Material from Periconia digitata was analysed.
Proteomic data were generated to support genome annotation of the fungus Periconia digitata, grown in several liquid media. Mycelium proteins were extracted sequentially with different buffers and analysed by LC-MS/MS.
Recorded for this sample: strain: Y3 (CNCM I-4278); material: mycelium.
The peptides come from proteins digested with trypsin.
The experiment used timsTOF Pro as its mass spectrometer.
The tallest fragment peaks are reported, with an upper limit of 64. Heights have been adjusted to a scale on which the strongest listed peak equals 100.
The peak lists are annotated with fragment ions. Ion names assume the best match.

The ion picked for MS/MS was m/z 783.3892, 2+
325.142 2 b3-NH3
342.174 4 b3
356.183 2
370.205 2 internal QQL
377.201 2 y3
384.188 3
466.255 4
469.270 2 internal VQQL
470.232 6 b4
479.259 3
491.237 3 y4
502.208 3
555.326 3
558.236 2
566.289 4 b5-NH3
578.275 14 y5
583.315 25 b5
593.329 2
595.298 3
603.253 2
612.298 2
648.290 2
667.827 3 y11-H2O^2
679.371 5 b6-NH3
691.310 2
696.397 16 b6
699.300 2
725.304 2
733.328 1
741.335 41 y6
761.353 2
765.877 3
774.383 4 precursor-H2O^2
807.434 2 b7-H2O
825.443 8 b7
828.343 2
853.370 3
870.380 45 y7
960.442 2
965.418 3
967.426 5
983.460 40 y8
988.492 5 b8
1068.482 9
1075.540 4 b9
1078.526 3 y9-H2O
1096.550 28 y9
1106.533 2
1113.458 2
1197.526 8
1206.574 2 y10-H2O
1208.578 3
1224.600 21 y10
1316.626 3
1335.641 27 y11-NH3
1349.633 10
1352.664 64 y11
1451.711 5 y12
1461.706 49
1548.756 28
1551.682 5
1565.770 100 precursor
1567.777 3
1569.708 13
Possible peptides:
- NVQQLLEYSNETK | 0.99
Modifications: none
Chemical formula: C67H108N18O25
Theoretical neutral mass: 1564.7733 Da
Error: -6.0 ppm
Cleavages seen: 10 of 12
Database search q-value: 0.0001
Species: Periconia digitata
Precursor neutral mass: 1564.764 Da
Termini: one end was not made by the enzyme